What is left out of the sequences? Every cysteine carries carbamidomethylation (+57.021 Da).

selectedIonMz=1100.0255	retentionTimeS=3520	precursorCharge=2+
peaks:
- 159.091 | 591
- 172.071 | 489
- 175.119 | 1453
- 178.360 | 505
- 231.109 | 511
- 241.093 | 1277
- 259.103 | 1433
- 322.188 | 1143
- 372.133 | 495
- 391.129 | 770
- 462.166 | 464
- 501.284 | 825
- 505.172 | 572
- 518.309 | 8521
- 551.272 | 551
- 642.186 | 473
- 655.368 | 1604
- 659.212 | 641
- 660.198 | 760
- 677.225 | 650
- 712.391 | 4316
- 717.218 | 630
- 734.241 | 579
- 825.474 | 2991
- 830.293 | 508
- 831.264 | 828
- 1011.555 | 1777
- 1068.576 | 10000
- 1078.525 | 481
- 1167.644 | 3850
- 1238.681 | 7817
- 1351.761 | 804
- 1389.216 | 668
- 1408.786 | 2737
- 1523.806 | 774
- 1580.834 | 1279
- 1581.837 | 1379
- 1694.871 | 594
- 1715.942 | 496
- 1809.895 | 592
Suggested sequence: (carb)-AGSMDNGDGIAVGWLGHPVFR, probability 0.80
Precursor neutral mass: 2198.036 Da
Identified fragments:
1068.576  y9
518.309  y4
1238.681  y11
712.391  y6
1167.644  y10
825.474  y7
1408.786  y13
1011.555  y8
655.368  y5
175.119  y1
259.103  b3
1581.837  y15+i
1580.834  y15
241.093  b3-H2O
322.188  y2
831.264  b9-NH3
501.284  y4-NH3
1351.761  y12
1523.806  y14
391.129  internal GSMD
659.212  b7-NH3
1694.871  y16
1809.895  y17
159.091  imm(W)
505.172  b5
231.109  a3
372.133  b4-H2O
172.071  b2

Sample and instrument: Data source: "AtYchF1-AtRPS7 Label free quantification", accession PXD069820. The sample originates from Arabidopsis thaliana. Recorded for this sample: material: whole seedlings; time: 11 days old. The enzyme used for digestion was trypsin. Instrument used: Orbitrap Fusion Lumos. Fragmentation used: HCD.